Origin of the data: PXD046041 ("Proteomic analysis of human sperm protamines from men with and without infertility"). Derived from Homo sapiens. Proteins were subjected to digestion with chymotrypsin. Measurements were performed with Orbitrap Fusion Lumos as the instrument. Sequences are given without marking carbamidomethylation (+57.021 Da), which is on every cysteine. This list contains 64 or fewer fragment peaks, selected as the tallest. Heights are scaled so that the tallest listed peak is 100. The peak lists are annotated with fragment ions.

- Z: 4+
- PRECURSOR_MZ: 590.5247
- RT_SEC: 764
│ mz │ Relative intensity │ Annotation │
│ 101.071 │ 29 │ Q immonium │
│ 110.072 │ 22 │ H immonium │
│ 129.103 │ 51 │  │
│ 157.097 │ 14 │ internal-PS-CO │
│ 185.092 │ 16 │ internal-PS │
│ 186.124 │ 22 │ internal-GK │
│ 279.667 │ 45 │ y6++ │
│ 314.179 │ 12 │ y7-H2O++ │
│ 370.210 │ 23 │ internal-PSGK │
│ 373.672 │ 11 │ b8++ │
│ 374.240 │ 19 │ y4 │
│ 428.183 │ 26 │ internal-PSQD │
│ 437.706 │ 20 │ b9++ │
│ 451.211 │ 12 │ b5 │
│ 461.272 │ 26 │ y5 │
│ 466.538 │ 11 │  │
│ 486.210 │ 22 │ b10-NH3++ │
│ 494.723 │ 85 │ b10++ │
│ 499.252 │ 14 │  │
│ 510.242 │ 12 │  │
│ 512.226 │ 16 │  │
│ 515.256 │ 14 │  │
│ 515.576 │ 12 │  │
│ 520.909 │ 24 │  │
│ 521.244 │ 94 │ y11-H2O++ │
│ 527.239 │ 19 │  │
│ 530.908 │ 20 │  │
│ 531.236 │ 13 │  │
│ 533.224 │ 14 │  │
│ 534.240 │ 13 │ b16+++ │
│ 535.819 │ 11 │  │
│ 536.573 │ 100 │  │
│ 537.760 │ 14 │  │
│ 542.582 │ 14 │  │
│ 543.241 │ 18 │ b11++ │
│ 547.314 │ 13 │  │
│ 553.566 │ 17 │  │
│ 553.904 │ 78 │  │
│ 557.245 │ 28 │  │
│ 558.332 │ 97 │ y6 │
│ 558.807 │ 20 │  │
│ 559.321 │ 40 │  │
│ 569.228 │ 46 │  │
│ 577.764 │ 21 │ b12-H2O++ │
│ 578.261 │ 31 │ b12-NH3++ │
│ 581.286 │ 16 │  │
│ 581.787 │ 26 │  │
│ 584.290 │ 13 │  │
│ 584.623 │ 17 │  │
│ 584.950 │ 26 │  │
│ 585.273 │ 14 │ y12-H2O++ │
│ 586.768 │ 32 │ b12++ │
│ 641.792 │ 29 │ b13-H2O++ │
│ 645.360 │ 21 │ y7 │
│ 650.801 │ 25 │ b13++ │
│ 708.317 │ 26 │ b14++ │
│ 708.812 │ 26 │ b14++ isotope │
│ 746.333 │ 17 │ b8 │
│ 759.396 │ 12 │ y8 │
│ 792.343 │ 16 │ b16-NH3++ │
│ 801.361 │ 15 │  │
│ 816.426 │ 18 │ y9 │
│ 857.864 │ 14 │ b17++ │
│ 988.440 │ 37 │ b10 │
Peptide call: GGQAHHGTQNPSQDQGNSPSGKGL, probability 0.99
Modifications: none
Monoisotopic mass: 2358.0697 Da
Mass error: -0.0 ppm
Matched intensity: 57%
Bond coverage: 14 of 23
Taxon: Homo sapiens
Peptide ends: one end was not made by the enzyme
Order not fixed by the main ion series: G1-H5, H6-T8, G21-L24